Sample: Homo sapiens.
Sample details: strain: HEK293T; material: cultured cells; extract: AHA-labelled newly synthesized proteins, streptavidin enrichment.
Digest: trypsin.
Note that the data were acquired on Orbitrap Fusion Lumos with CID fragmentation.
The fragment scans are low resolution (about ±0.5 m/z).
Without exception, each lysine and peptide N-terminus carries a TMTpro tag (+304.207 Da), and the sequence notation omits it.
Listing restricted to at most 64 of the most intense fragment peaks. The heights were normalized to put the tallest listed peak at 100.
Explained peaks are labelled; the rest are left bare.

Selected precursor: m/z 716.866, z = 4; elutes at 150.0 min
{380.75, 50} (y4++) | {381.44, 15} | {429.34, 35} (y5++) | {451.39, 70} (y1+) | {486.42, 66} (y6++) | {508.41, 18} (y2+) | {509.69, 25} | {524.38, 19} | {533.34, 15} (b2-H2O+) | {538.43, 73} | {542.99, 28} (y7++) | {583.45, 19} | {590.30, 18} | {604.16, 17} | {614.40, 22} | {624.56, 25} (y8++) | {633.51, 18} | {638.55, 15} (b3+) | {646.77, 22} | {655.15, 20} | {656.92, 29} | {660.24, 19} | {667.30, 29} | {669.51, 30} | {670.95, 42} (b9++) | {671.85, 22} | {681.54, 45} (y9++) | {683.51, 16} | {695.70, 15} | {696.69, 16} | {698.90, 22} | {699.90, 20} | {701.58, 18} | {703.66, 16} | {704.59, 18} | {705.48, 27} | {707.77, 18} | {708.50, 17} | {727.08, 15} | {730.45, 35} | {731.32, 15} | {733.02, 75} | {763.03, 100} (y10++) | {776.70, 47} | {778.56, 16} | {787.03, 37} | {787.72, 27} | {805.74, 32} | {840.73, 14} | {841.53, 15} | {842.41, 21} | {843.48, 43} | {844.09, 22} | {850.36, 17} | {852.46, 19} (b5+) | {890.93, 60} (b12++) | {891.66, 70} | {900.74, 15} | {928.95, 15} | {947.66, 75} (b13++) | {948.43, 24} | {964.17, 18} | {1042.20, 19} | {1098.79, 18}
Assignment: VFSDVMEDLYNYINPHN(deam)GK 95%
Chemical formula: C117[13C]14H196N26[15N]4O39S | Theoretical neutral mass: 2863.4348 Da | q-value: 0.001 | Protein match: Ribonucleoside-diphosphate reductase large subunit (RRM1, P23921) | Protein positions: 93-111 | Organism: Homo sapiens | Order taken from the database: V1-S3, D4-V5, M6-L9, H16-N17